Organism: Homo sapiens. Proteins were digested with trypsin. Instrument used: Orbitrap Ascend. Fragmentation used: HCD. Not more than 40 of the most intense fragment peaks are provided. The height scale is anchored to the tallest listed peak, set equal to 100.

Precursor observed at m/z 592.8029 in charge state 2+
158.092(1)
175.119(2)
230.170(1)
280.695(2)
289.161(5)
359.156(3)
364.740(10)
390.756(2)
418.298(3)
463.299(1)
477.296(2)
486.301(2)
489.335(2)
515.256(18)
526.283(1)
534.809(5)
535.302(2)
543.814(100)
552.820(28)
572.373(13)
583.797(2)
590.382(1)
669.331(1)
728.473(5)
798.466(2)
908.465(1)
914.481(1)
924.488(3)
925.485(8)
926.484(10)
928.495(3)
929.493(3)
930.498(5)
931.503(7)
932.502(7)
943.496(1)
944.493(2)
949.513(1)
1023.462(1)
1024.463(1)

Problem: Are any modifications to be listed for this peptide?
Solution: Yes, this peptide has a TMTpro tag on the N-terminus and phosphorylation on T3.

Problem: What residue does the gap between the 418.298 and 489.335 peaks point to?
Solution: Peak-to-peak difference 71.037; matches alanine (A), residue mass 71.037.

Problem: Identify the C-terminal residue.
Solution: Arginine, written R.

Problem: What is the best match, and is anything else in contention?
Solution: (tmtpro)-LAT(ph)PEGGR
Confidence: almost certain, 99%

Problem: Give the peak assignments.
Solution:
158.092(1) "y1-NH3"
175.119(2) "y1"
230.170(1) "none"
280.695(2) "none"
289.161(5) "y3"
359.156(3) "none"
364.740(10) "none"
390.756(2) "none"
418.298(3) "b1"
463.299(1) "none"
477.296(2) "none"
486.301(2) "none"
489.335(2) "b2"
515.256(18) "y5"
526.283(1) "none"
534.809(5) "none"
535.302(2) "none"
543.814(100) "precursor-H3PO4 2+"
552.820(28) "none"
572.373(13) "b3-H3PO4"
583.797(2) "precursor-H2O 2+"
590.382(1) "none"
669.331(1) "y7-H3PO4"
728.473(5) "none"
798.466(2) "b5-H3PO4"
908.465(1) "none"
914.481(1) "none"
924.488(3) "none"
925.485(8) "none"
926.484(10) "none"
928.495(3) "none"
929.493(3) "none"
930.498(5) "none"
931.503(7) "none"
932.502(7) "none"
943.496(1) "none"
944.493(2) "none"
949.513(1) "none"
1023.462(1) "none"
1024.463(1) "none"

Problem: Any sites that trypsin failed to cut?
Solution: No, none.

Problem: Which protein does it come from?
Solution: Adhesion G protein-coupled receptor A1 (ADGRA1, Q86SQ6), residues 221 to 228.

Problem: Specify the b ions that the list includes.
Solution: b1 and b2.